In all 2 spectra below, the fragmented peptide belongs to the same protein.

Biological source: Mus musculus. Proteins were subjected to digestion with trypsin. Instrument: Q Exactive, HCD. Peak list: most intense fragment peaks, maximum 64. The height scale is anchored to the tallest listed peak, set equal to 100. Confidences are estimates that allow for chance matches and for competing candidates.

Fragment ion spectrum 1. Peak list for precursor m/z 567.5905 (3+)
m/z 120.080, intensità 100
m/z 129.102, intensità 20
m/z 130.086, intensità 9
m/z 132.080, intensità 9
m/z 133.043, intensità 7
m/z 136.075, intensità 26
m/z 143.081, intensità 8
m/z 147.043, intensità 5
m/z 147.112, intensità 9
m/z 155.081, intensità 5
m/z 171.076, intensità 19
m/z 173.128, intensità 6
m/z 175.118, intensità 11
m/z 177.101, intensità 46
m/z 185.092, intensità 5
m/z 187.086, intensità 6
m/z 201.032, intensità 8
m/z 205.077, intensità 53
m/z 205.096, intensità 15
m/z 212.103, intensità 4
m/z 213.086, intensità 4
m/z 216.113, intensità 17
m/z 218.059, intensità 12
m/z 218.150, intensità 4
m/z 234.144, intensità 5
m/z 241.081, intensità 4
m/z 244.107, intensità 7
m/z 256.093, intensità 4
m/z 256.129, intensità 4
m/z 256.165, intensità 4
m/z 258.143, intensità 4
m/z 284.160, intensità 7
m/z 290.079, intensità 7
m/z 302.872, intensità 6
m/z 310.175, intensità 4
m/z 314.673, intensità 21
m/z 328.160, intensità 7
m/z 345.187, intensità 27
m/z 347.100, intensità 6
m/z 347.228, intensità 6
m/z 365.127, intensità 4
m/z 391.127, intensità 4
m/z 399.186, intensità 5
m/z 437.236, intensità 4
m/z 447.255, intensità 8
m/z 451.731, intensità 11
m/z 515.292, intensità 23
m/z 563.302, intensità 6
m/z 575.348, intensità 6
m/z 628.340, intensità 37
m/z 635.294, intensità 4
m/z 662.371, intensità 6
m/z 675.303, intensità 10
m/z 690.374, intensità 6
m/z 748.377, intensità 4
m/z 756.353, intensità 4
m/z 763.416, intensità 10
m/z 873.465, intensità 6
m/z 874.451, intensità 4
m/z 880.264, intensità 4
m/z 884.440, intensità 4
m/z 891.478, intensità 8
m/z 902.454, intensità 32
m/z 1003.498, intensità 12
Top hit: GFFGC[+57.0215]ETPDDKTQAK
Match confidence: secure
Matched peaks: 120.080 (imm. F), 129.102 (y1-H2O), 130.086 (y1-NH3), 133.043 (imm. C(cam)), 147.112 (y1), 177.101 (a2), 187.086 (b2-H2O), 205.096 (b2), 218.150 (y2), 347.100 (internal GC[+57.0215]E), 365.127 (internal FGC[+57.0215]), 391.127 (internal C[+57.0215]ET), 447.255 (y4), 451.731 (y8²⁺), 575.348 (y5), 675.303 (y12²⁺), 690.374 (y6), 884.440 (y8-H2O), 902.454 (y8), 1003.498 (y9)

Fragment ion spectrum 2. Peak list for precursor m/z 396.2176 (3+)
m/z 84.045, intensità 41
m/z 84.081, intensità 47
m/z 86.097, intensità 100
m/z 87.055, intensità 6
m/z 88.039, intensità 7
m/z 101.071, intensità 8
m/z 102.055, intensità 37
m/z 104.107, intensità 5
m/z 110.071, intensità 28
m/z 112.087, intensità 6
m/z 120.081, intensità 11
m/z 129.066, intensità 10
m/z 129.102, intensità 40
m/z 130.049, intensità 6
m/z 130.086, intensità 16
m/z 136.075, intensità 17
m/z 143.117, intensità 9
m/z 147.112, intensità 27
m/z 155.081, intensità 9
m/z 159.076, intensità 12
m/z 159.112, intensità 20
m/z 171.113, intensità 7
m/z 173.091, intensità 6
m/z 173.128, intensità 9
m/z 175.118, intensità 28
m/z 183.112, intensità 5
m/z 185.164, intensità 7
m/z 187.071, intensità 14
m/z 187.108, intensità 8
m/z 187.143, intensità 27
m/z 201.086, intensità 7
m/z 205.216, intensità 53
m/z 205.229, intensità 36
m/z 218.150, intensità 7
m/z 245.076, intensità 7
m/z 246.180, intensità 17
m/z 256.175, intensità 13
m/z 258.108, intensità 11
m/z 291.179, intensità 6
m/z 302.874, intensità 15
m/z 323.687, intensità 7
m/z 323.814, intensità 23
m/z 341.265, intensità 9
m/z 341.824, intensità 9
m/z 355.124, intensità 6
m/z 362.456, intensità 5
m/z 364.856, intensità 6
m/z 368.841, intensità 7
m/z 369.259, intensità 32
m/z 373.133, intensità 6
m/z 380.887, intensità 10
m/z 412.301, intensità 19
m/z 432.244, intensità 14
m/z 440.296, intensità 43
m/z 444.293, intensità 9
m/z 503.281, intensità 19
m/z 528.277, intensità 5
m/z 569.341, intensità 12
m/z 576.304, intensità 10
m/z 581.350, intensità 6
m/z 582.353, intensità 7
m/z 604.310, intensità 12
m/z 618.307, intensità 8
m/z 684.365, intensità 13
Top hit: RVLAEDAGEVK
Match confidence: secure
Matched peaks: 84.045 (imm. E-H2O), 84.081 (imm. K-NH3), 86.097 (imm. L/I), 88.039 (imm. D), 102.055 (imm. E), 112.087 (imm. R-NH3), 120.081 (b2-NH3²⁺), 129.102 (y1-H2O), 130.086 (y1-NH3), 147.112 (y1), 246.180 (y2), 256.175 (b2), 258.108 (internal AGE), 341.265 (a3), 369.259 (b3), 373.133 (internal EDAG), 412.301 (a4), 432.244 (y4), 440.296 (b4), 503.281 (y5), 569.341 (b5), 618.307 (y6), 684.365 (b6)

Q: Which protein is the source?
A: Obscurin (Obscn, A2AAJ9).